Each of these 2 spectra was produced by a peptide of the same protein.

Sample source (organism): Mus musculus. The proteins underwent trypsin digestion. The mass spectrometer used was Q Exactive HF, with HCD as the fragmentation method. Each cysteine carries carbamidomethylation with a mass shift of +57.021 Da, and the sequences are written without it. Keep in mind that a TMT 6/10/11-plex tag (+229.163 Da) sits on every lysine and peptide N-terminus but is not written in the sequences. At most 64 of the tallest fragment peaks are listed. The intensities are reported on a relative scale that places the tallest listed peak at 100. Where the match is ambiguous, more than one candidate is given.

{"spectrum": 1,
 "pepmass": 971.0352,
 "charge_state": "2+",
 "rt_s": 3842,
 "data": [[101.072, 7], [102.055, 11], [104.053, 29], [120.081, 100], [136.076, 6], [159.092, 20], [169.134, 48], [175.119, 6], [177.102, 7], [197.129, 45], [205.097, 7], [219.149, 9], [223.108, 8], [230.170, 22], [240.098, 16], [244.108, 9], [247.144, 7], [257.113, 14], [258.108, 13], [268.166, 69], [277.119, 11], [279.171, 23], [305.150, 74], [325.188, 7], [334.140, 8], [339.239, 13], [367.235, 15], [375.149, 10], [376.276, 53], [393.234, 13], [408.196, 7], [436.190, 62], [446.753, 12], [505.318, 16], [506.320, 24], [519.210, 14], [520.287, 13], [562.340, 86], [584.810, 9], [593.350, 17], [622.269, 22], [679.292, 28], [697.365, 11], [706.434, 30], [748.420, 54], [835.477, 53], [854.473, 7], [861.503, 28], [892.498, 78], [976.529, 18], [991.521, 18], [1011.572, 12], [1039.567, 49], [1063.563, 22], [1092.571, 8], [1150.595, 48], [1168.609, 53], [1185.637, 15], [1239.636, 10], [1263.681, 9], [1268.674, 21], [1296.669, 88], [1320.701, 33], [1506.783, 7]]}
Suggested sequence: YISLEGFEQPVAVFL - 99%
Identified fragments:
  101.07 Imm-Q
  102.06 Imm-E
  120.08 Imm-F
  136.08 Imm-Y
  230.17 tag ion
  268.17 internal PVA
  279.17 y2
  325.19 internal QPV
  334.14 internal EGF
  367.24 internal PVAV
  393.23 b1
  506.32 b2
  593.35 b3
  706.43 b4
  835.48 b5
  892.50 b6
  1011.57 a7
  1039.57 b7
  1150.60 b8-H2O
  1168.61 b8
  1268.67 a9
  1296.67 b9

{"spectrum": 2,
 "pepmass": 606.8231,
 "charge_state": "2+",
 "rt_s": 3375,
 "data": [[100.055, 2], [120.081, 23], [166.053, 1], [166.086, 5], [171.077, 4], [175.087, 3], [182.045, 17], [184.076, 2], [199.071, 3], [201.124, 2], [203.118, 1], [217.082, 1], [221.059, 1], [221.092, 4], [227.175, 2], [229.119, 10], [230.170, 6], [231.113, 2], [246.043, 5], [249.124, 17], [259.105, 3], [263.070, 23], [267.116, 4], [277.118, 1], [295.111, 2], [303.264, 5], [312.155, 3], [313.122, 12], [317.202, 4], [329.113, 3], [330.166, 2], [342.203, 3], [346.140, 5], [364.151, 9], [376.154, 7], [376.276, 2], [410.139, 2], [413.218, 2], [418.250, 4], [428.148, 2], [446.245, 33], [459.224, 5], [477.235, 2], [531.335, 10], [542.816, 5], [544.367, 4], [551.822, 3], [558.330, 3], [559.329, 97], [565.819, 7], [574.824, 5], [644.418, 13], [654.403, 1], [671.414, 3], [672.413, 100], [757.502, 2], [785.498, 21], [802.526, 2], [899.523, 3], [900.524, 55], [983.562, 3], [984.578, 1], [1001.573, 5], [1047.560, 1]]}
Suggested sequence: SELILDM(ox)F - 99%
Identified fragments:
  120.08 Imm-F
  166.09 y1
  201.12 internal LD-CO
  227.18 internal LI
  229.12 internal LD
  230.17 tag ion
  249.12 y2-CH4SO
  263.07 internal DM(ox)
  295.11 y2-H2O
  313.12 y2
  317.20 b1
  342.20 internal ILD
  364.15 y3-CH4SO
  376.15 internal LDM(ox)
  410.14 y3-H2O
  418.25 a2
  428.15 y3
  446.25 b2
  477.24 y4-CH4SO
  531.34 a3
  559.33 b3
  574.82 precursor-CH4SO 2+
  644.42 a4
  654.40 b4-H2O
  672.41 b4
  757.50 a5
  785.50 b5
  900.52 b6
  983.56 b7-CH4SO
  1047.56 b7

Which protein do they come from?
Carboxylesterase 1C (Ces1c, P23953).

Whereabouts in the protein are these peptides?
YISLEGFEQPVAVFL (37-51), SELILDMF (401-408).

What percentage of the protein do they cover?
23 of its 554 residues (4%).